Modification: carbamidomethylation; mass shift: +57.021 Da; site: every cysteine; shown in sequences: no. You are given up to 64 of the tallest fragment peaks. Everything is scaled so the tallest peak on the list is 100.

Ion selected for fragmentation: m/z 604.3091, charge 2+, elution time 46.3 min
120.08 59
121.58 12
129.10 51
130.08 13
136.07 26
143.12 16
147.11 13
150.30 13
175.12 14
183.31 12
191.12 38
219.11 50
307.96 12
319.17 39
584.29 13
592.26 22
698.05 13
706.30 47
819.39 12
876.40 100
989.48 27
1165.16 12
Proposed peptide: FAIGLNSADGSR
Conf.: very high, 99%
Modifications: none | Calculated mass: 1206.5993 Da | Share of listed intensity explained: 66% | Bonds covered: 7 of 11 | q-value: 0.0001 | Residues the ladder does not order: F1-A2, S7-D9, G10-S11
Peak assignments:
120.08	imm(F)
175.12	y1
191.12	a2
219.11	b2
319.17	y3
592.26	y6
706.30	y7
819.39	y8
876.40	y9
989.48	y10

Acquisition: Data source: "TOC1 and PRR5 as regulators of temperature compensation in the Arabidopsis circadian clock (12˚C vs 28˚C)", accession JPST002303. The biological source of the sample is Arabidopsis thaliana. The digest was prepared with trypsin. MS instrument: Orbitrap Exploris 480 | fragmentation: HCD.